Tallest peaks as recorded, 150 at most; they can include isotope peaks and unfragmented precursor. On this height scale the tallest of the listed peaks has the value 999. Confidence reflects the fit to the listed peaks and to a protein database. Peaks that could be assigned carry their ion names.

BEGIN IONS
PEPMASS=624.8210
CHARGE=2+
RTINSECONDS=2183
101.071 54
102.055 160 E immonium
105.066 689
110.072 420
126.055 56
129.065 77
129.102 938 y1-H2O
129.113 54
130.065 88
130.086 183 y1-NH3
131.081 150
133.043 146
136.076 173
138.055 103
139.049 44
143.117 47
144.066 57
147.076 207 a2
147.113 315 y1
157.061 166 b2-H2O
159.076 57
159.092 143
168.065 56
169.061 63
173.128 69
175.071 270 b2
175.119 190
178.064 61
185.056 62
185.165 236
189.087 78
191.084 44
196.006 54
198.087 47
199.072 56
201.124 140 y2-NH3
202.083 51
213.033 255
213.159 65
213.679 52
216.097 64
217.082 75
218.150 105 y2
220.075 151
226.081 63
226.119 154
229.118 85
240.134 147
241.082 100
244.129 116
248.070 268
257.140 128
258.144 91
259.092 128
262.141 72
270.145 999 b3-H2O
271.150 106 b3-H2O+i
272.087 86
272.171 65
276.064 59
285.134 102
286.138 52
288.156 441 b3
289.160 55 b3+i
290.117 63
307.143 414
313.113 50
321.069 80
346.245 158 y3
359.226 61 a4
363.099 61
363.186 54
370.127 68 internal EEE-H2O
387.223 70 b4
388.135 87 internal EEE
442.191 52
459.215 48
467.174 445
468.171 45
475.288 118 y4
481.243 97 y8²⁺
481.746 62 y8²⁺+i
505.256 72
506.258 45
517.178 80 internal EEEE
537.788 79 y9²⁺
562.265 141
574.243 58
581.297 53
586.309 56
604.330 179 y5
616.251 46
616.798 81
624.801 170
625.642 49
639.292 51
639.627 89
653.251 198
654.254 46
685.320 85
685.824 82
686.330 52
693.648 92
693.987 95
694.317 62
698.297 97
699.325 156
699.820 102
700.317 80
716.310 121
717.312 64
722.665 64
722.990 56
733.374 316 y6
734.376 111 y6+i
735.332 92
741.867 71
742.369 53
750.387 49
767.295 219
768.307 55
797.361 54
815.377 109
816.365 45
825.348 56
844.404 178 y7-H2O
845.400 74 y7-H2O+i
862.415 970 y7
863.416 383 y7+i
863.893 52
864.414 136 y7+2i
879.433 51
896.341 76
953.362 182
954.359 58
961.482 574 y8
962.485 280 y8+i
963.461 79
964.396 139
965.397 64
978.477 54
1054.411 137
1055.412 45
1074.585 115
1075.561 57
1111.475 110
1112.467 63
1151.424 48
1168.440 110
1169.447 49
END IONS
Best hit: SSLVEEEEKAK [confident]
PTMs: none
Chemical formula: C52H89N13O22
Precursor error: +2.3 ppm
Matched intensity: 41%
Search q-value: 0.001
Protein match: Myosin motor domain-containing protein (DPMN_026642, A0A9D4RDQ0)
Order taken from the database: none

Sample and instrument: Material from Dreissena rostriformis bugensis was analysed. Recorded for this sample: material: digestive gland. The peptides come from proteins digested with trypsin. MS instrument: Q Exactive HF-X.